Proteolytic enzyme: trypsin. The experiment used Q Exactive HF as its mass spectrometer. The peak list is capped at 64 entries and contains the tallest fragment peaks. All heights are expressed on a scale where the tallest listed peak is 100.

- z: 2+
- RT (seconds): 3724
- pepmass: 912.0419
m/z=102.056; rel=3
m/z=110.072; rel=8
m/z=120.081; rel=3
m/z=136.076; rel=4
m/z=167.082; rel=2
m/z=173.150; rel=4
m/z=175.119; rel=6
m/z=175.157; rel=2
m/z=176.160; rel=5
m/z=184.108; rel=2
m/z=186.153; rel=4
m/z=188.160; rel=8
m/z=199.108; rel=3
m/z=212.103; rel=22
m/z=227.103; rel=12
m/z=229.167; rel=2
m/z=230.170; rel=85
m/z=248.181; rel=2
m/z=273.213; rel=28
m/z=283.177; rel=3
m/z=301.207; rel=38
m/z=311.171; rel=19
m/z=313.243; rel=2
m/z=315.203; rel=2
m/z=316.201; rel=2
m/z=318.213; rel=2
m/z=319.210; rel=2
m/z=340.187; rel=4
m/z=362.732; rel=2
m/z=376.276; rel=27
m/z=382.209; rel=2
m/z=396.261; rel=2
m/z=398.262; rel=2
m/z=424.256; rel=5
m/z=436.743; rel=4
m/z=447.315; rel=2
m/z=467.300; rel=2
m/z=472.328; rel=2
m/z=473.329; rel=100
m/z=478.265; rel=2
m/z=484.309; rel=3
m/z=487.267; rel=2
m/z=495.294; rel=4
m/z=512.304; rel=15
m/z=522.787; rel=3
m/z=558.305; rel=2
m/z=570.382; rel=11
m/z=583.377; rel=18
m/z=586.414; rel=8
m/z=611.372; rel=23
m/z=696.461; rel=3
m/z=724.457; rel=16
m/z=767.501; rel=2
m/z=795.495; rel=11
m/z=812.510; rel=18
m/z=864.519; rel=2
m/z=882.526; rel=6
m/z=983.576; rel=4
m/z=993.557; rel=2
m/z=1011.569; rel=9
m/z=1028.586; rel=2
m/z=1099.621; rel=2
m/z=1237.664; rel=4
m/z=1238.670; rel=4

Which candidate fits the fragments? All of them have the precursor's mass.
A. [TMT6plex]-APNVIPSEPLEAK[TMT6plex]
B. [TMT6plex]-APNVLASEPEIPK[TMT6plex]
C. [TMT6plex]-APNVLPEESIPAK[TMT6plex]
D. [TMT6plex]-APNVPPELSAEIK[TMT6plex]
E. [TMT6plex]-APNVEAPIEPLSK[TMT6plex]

Chosen: B ([TMT6plex]-APNVLASEPEIPK[TMT6plex]).

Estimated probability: 99%
What each peak is: 102.056 is imm. E; 184.108 is internal PN-CO; 199.108 is internal EP-CO; 212.103 is internal PN; 227.103 is internal EP; 230.170 is tag ion; 273.213 is a1; 301.207 is b1; 311.171 is internal PNV; 340.187 is internal PEI; 376.276 is y1; 398.262 is b2; 424.256 is internal PNVL; 473.329 is y2; 484.309 is a3; 495.294 is internal PNVLA; 512.304 is b3; 583.377 is a4; 586.414 is y3; 611.372 is b4; 696.461 is a5; 724.457 is b5; 767.501 is a6; 795.495 is b6; 812.510 is y5; 864.519 is b7-H2O; 882.526 is b7; 983.576 is a8; 993.557 is b8-H2O; 1011.569 is b8; 1028.586 is y7; 1099.621 is y8; 1237.664 is b10; 1238.670 is b10+i